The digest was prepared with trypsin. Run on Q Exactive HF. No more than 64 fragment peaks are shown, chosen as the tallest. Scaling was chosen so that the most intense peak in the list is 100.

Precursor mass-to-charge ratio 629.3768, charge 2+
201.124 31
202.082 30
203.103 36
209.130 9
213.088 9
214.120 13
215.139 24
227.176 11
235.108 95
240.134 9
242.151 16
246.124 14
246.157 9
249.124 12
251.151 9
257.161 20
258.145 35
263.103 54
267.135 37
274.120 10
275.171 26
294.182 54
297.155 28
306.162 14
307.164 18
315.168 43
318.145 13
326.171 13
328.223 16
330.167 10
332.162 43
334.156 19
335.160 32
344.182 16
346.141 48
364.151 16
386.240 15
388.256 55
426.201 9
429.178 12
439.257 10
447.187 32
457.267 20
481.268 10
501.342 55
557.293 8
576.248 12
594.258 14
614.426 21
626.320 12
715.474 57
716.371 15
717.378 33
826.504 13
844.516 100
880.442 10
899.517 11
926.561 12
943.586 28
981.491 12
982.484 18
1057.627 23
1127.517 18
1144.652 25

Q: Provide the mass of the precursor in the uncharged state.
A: That works out to 1256.739 Da: (m/z − 1.00728) × 2.

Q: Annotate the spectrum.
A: 275.171 [y2 +QK]; 388.256 [y3 +L]; 501.342 [y4 +L]; 614.426 [y5 +I]; 715.474 [y6 +T]; 844.516 [y7 +E]; 943.586 [y8 +V]; 1057.627 [y9 +N]; 1144.652 [y10 +S]; 201.124 [b2 +LS]; 315.168 [b3 +N]; 257.161 [y2-18]; 258.145 [y2-17]; 826.504 [y7-18]; 926.561 [y8-17]; 297.155 [b3-18]; 626.320 [b6-18]; 326.171 [int. ETI-18]; 328.223 [int. TIL]; 330.167 [int. VET]; 344.182 [int. ETI]; 457.267 [int. ETIL]

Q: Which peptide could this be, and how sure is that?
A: LSNVETILLQK (prob. 99%)

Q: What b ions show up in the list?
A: b2 and b3.

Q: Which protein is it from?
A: Centromere-associated protein E (LOC113516180, A0ABM3MUH8), residues 92 to 102.

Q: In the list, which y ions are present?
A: y2, y3, y4, y5, y6, y7, y8, y9 and y10.

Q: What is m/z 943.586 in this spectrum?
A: The peak at m/z 943.586 is y8: the last 8 residues (VETILLQK), charge 1+.